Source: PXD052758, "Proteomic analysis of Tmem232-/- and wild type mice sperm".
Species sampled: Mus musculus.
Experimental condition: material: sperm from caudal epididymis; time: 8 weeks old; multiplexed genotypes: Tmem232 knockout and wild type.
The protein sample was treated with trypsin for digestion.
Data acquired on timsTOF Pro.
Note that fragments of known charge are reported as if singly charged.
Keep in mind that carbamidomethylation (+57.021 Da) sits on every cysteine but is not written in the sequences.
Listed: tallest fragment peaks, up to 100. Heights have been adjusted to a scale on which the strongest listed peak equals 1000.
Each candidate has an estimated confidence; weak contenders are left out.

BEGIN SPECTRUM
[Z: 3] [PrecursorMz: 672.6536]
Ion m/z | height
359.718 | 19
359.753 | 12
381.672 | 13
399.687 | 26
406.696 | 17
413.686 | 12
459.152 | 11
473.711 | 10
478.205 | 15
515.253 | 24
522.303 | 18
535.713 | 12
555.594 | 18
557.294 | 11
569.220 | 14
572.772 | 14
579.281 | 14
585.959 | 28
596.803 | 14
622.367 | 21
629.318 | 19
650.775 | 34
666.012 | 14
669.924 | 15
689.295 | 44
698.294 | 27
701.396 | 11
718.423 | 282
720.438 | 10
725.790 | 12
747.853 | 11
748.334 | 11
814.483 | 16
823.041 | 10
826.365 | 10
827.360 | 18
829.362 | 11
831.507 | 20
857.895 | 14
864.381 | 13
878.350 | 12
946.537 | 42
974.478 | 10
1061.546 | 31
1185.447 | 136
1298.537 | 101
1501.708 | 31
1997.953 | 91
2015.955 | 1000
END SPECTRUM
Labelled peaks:
522.303 y4
718.423 y6 +PV
359.718 y6^2
831.507 y7 +L
946.537 y8 +D
1061.546 y9 +D
1501.708 y13
689.295 b6
826.365 b7 +H
413.686 b7^2
478.205 b8^2 +E
535.713 b9^2 +D
1185.447 b10 +D
1298.537 b11 +L
698.294 b12^2 +P
829.362 b14^2 +VY
701.396 y6-NH3
814.483 y7-NH3
2015.955 precursor
Possible sequences:
1. RGWDSSHEDDLPVYLAR	strong, 90%
Chemical formula: C88H130N26O29; Calculated mass: 2014.9497 Da; Matched intensity: 77%; Backbone bonds with an ion: 10 of 16; Observed mass: 2014.939 Da